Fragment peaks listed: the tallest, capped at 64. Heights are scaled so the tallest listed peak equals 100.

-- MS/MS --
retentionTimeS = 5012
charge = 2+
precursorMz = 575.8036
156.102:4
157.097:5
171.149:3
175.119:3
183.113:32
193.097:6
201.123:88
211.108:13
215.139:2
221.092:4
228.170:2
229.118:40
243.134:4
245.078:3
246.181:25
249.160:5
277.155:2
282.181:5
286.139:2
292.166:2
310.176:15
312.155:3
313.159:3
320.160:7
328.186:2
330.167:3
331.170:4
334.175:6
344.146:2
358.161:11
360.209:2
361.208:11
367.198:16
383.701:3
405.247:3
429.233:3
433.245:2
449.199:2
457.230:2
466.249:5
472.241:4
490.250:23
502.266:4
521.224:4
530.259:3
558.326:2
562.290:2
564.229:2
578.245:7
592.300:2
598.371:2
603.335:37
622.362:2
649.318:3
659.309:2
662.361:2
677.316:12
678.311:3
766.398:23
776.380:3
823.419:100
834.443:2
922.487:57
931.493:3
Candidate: EVVGYIEDVK
Assignment confidence: 0.99
Molecular formula: C52H83N11O18; Calculated mass: 1149.5918 Da; Matched intensity: 80%; Backbone bonds with an ion: 7 of 9; Protein's organism: Aquifex aeolicus; Order taken from the database: E1-V2, V9-K10
Peaks accounted for: 157.097 [internal VG]; 193.097 [internal GY-CO]; 201.123 [a2+]; 211.108 [b2-H2O+]; 215.139 [internal IE-CO]; 221.092 [internal GY]; 228.170 [y2-H2O+]; 229.118 [b2+]; 243.134 [internal IE]; 245.078 [internal ED]; 246.181 [y2+]; 249.160 [internal YI-CO]; 277.155 [internal YI]; 310.176 [b3-H2O+]; 320.160 [internal VGY]; 328.186 [b3+]; 334.175 [internal GYI]; 344.146 [internal EDV]; 358.161 [internal IED]; 361.208 [y3+]; 367.198 [b4-H2O+]; 383.701 [y6++]; 433.245 [internal VGYI]; 457.230 [internal IEDV]; 472.241 [y4-H2O+]; 490.250 [y4+]; 521.224 [internal YIED]; 530.259 [b5-H2O+]; 603.335 [y5+]; 766.398 [y6+]; 823.419 [y7+]; 922.487 [y8+]

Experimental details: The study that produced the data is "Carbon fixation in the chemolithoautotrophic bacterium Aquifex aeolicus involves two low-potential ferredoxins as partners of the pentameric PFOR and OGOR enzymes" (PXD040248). The sample was obtained from Aquifex aeolicus. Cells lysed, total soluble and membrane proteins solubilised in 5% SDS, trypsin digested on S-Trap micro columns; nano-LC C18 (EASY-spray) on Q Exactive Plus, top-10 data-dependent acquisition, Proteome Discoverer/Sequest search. The sample: strain: VF5; material: cells; medium: SME mineral medium with thiosulfate under H2/CO2; time: late exponential phase; extract: total protein extract (5% SDS), S-Trap digestion. Digestion was done with trypsin. Fragmentation method: HCD.